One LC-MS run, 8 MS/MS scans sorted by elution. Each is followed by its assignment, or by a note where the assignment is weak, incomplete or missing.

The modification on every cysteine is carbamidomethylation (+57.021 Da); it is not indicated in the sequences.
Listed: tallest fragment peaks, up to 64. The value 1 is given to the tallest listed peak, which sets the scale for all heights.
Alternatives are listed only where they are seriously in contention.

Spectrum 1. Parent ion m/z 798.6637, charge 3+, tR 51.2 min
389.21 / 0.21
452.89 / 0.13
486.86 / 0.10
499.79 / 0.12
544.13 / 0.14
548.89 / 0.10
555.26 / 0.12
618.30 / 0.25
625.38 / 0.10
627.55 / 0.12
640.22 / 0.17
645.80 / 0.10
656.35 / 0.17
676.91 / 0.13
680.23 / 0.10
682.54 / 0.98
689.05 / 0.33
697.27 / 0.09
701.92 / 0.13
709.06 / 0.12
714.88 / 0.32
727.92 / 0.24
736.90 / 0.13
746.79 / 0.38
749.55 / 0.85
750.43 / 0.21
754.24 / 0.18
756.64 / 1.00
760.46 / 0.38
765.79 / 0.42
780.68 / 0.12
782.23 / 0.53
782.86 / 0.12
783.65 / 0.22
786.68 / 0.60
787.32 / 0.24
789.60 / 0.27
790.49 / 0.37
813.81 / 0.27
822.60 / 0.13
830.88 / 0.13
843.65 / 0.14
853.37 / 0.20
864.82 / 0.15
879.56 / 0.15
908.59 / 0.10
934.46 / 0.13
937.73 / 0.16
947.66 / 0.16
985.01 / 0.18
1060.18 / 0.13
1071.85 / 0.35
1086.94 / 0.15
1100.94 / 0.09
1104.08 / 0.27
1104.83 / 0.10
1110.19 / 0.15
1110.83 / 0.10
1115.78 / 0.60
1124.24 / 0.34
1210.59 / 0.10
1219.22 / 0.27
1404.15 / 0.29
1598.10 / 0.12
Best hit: YAWTDEEEDANS(+79.97)LTADNLEK (70%); or YAWT(+79.97)DEEEDANSLTADNLEK (15%)
The site of the modification is ambiguous.
Protein: Centrosomal protein of 131 kDa (Cep131, Q62036)
Protein's organism: Mus musculus
Observed mass: 2392.969 Da
Annotated peaks (best match):
ion	m/z
y3	389.21
y9-H3PO4^2+	486.86
y5	618.30
y12-H2O^2+	676.91
y6	689.05
b12-H3PO4^2+	697.27
y7	790.49
b14^2+	853.37
y15^2+	879.56
b18^2+	1060.18
y19^2+ or b19-H2O^2+	1115.78
b19^2+	1124.24
b10	1210.59

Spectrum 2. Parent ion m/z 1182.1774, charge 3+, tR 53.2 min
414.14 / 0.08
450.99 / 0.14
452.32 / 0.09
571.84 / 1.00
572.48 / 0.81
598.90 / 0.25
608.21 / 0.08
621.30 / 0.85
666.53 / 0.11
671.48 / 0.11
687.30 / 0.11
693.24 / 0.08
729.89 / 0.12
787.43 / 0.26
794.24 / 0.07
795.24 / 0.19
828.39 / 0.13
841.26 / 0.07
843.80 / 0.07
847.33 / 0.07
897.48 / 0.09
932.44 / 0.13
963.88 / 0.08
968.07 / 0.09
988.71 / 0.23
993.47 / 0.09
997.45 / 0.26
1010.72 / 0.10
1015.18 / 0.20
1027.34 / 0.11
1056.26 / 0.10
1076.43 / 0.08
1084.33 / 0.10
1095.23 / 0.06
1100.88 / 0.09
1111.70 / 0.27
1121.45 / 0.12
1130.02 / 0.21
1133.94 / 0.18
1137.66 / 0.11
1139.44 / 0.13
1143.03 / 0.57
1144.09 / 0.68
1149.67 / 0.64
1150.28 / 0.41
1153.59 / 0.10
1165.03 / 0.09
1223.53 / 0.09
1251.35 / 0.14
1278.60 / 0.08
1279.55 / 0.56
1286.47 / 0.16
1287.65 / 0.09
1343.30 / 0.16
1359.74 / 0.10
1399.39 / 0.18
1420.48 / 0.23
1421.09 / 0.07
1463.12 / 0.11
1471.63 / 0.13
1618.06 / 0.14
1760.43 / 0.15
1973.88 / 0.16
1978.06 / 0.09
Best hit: (+42.01)-ALEAGDMEEGQLSDSDS(+79.97)DMTVVPSDRPLQMAK (30%); or (+42.01)-ALEAGDMEEGQLSDS(+79.97)DSDMTVVPSDRPLQMAK (25%); or (+42.01)-ALEAGDMEEGQLS(+79.97)DSDSDMTVVPSDRPLQMAK (25%); or (+42.01)-ALEAGDMEEGQLSDSDSDMT(+79.97)VVPSDRPLQMAK (10%)
The site of the modification is ambiguous.
Protein: Phosphorylated adapter RNA export protein (Phax, Q9JJT9)
Protein's organism: Mus musculus
Observed mass: 3543.510 Da
Annotated peaks (best match):
ion	m/z
y10^2+	571.84
y5-H2O	572.48
y11^2+	621.30
b8-H2O	841.26
y7	843.80
y23-H2O^3+	847.33
b9 or y27-H3PO4^3+	988.71
y20^2+	1130.02
y21-H3PO4^2+	1137.66
y10	1143.03
p-H3PO4^3+	1149.67
y23^2+	1279.55
b12	1286.47
b12 M+1	1287.65
y25-H2O^2+	1399.39
b14-NH3	1471.63

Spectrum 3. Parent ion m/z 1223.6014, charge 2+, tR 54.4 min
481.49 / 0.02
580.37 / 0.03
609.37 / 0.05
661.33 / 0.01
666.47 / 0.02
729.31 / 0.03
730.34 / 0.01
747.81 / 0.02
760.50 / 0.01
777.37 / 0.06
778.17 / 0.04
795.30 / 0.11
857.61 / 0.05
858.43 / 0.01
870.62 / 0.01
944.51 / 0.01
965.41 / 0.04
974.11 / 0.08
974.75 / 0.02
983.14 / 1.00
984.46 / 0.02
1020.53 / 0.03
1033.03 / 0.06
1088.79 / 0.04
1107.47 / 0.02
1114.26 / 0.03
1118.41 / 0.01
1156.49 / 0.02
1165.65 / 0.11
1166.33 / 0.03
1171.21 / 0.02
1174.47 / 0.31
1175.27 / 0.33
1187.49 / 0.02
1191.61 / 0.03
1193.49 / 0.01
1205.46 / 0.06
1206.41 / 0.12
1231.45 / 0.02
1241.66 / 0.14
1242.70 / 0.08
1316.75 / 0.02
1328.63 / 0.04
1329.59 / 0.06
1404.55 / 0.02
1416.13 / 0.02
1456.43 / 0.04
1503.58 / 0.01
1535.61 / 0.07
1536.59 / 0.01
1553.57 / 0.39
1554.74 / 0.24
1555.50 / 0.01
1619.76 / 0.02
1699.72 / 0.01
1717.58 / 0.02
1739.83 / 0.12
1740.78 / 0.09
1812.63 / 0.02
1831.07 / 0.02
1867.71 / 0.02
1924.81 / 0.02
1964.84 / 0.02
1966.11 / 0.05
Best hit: S(+79.97)QSVPGAWPGASPLSSQPLLGSSR (80%); or SQS(+79.97)VPGAWPGASPLSSQPLLGSSR (15%)
The site of the modification is ambiguous.
Protein: Tensin-1 (Tns1, E9Q0S6)
Protein's organism: Mus musculus
Observed mass: 2445.188 Da
Annotated peaks (best match):
ion	m/z
b7-H3PO4	609.37
y7	729.31
y7 M+1	730.34
y16^2+	777.37
b8-H3PO4	795.30
y8	857.61
y8 M+1	858.43
y9	944.51
y20-H2O^2+	974.11
y20^2+	983.14
b11-H3PO4	1020.53
b12-H3PO4	1107.47
p-H3PO4^2+	1174.47
b12-H2O	1187.49
b12	1205.46
y12	1241.66
y12 M+1	1242.70
y13	1328.63
b15-H3PO4	1404.55
y16-H2O	1535.61
y16-H2O M+1	1536.59
y16	1553.57
y16 M+1	1554.74
b17-H3PO4	1619.76
b17	1717.58
y17	1739.83
y17 M+1	1740.78

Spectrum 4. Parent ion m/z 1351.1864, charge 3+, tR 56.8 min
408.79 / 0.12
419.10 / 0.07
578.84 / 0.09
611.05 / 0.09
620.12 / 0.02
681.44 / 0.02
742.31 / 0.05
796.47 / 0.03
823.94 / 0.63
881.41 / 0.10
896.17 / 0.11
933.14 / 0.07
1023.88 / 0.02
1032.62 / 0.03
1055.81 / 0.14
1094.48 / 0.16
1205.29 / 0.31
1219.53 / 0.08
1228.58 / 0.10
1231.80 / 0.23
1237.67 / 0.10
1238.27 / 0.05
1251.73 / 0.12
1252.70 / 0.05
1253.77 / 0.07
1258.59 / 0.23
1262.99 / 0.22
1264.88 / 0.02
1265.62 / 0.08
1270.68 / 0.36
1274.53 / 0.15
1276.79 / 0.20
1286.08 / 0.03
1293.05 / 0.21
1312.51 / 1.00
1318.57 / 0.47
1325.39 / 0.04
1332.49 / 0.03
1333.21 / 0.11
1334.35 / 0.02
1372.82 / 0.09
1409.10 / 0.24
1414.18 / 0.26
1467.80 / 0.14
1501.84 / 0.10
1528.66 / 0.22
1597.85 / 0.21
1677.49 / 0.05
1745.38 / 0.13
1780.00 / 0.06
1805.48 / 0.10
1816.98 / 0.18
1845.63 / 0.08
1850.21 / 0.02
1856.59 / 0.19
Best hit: (+42.01)-AEPSVESSS(+79.97)PGGS(+79.97)ATSEDHEFDPSADMLVHDFDDER (25%); or (+42.01)-AEPSVESSS(+79.97)PGGSATS(+79.97)EDHEFDPSADMLVHDFDDER (15%); or (+42.01)-AEPSVESSS(+79.97)PGGSAT(+79.97)SEDHEFDPSADMLVHDFDDER (15%); or (+42.01)-AEPSVESS(+79.97)SPGGS(+79.97)ATSEDHEFDPSADMLVHDFDDER (5%)
The site of the modification is ambiguous.
Observed mass: 4050.537 Da
Annotated peaks (best match):
ion	m/z
y3	419.10
y5	681.44
b7	742.31
y6	796.47
y14^2+	823.94
y15^2+	881.41
y7	933.14
y8	1032.62
b23^2+	1251.73
y21^2+	1253.77
y10-H2O	1258.59
y34^3+	1270.68
y10	1276.79
p-H3PO4^3+	1318.57
y24-H2O^2+	1414.18
b28-H2O^2+	1501.84
y27^2+ or b15-H2O	1528.66
b33^2+	1816.98
y33^2+ or y34-H3PO4^2+	1856.59

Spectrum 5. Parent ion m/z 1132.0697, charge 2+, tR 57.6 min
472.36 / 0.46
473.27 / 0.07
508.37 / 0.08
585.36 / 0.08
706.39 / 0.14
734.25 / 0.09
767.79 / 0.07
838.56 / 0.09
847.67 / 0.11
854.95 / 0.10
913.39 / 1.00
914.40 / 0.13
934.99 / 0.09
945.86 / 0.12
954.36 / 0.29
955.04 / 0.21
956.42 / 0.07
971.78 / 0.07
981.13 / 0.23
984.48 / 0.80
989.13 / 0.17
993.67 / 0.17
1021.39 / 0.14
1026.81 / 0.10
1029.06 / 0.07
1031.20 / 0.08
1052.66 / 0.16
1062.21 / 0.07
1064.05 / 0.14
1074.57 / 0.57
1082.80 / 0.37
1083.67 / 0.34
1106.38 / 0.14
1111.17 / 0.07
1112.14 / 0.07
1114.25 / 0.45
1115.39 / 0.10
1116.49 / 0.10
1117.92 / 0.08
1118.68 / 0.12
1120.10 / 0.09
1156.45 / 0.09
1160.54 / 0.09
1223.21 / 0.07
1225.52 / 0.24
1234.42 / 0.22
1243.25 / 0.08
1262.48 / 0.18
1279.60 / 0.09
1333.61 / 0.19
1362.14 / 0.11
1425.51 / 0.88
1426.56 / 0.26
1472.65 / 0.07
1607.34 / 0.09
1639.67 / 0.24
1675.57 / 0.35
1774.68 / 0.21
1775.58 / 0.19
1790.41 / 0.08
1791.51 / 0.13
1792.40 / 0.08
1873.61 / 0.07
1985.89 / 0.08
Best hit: TSS(+79.97)PGNTLSLLQAPCALPLDK (75%); or T(+79.97)SSPGNTLSLLQAPCALPLDK (10%)
The site of the modification is ambiguous.
Protein: Phosphatidylinositol-3,5-bisphosphate 3-phosphatase MTMR3 (Mtmr3, Q8K296)
Protein's organism: Mus musculus
Observed mass: 2262.125 Da
Annotated peaks (best match):
ion	m/z
y4	472.36
y4 M+1	473.27
y5	585.36
y8	913.39
y8 M+1	914.40
y18^2+	954.36
y9	984.48
y19-H3PO4^2+	989.13
b10-NH3	1021.39
y19-H2O^2+	1029.06
p-H3PO4^2+	1082.80
y11	1225.52
b12-NH3	1262.48
b12	1279.60
b13-NH3	1333.61
y13	1425.51
y13 M+1	1426.56
y15	1639.67
b17-NH3	1774.68
b17-NH3 M+1	1775.58
b17	1791.51
b17 M+1	1792.40

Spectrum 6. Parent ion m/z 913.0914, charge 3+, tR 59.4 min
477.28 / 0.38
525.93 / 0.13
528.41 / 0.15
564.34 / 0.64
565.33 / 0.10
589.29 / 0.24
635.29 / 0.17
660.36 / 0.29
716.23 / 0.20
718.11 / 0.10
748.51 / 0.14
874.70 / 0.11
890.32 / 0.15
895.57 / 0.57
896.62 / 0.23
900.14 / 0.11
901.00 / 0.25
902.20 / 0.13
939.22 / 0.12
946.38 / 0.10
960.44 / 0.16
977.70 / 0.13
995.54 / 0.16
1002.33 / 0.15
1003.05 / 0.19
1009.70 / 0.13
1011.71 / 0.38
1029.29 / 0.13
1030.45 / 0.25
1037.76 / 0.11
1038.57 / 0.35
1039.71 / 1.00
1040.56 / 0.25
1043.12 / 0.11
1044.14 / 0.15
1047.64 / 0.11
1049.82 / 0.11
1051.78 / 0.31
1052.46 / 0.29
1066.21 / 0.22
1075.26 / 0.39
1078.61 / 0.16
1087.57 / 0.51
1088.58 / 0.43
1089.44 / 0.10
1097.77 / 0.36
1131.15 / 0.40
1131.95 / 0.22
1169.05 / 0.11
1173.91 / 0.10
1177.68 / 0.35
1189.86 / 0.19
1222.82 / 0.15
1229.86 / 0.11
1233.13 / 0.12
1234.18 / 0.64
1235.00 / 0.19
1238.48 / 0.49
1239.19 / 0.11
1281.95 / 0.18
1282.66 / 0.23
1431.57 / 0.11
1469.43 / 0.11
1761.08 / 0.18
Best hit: AAQSSVTAS(+79.97)PQTEEFFDLIASSQSR (80%); or AAQSSVTASPQT(+79.97)EEFFDLIASSQSR (5%)
The site of the modification is ambiguous.
Protein: G-protein-signaling modulator 1 (Gpsm1, Q6IR34)
Protein's organism: Mus musculus
Observed mass: 2736.252 Da
Annotated peaks (best match):
ion	m/z
y4	477.28
y5	564.34
y5 M+1	565.33
y6	635.29
b8	716.23
y7	748.51
b17-H3PO4^2+	890.32
b17^2+	939.22
b18-H3PO4^2+	946.38
b18^2+	995.54
b19-H3PO4^2+ or y17-NH3^2+	1003.05
y17^2+	1011.71
b20-H3PO4^2+	1038.57
b19-H2O^2+	1043.12
b19^2+	1051.78
b20-H2O^2+	1078.61
b20^2+	1087.57
y19^2+	1097.77
b21^2+	1131.15
b23-H3PO4^2+	1189.86
b24-H3PO4^2+	1233.13
y22^2+	1234.18
b23^2+	1238.48
b24^2+	1281.95

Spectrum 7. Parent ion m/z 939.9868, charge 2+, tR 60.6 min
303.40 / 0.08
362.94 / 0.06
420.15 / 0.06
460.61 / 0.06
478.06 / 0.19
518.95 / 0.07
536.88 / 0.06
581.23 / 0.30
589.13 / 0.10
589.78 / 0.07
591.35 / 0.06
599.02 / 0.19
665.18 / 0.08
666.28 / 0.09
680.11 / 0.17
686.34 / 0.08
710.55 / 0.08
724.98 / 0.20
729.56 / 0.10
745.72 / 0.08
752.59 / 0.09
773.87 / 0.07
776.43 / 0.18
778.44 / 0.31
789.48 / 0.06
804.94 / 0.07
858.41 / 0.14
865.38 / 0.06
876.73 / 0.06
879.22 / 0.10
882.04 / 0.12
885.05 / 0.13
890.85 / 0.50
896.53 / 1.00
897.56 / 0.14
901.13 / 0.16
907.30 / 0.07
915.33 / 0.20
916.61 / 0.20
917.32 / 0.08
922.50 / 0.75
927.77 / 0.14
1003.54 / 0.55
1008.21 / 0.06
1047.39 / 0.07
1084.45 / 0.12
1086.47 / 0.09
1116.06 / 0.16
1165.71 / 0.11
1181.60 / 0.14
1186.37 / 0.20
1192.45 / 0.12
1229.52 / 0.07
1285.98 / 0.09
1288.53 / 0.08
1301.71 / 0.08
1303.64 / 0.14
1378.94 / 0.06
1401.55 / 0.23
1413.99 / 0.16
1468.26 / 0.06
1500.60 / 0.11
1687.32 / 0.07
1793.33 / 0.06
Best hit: S(+79.97)PNSAILLSPVEIPFSK (90%); or SPNS(+79.97)AILLSPVEIPFSK (5%)
The site of the modification is ambiguous.
Mass error: +2.7 ppm
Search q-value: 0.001
Protein: Syntabulin (Sybu, Q8BHS8)
Protein's organism: Mus musculus
Observed mass: 1877.959 Da
Annotated peaks (best match):
ion	m/z
y4	478.06
y5	591.35
b7-H3PO4	665.18
b8-H3PO4	778.44
b8-H2O	858.41
b9-H3PO4	865.38
p-H3PO4^2+	890.85
y8	916.61
y9	1003.54
y11	1229.52
b12	1288.53
b13-H3PO4	1303.64
b13	1401.55
y13	1413.99

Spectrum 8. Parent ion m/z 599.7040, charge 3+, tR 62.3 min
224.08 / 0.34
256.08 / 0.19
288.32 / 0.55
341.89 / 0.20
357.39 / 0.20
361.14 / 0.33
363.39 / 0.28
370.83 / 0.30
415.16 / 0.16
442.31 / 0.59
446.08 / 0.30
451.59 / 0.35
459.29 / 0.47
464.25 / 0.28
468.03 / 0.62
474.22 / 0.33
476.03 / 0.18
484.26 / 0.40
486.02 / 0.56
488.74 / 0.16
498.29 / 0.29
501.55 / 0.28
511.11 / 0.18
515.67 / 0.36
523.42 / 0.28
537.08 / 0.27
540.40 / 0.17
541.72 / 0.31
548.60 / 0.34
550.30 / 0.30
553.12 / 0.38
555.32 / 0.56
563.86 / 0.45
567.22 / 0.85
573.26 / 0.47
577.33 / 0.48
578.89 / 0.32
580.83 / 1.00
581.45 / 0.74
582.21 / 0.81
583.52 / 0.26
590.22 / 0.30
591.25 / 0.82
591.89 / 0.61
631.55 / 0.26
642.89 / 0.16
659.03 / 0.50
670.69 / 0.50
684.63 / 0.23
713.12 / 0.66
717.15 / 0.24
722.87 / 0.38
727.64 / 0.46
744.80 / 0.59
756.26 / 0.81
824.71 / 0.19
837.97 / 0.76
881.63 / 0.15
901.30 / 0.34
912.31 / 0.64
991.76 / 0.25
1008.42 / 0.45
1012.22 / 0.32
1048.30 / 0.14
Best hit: unassigned
Observed mass: 1796.090 Da

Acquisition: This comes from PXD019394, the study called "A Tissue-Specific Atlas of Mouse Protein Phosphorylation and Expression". This one is from Mus musculus. Recorded for this sample: run type: fraction series; material: testis; extract: phosphopeptides, SCX-IMAC enrichment; fraction: 3. The proteins had been digested by trypsin. Acquisition: CID on LTQ Orbitrap. Fragments were measured at unit resolution, so match them within 0.5 m/z.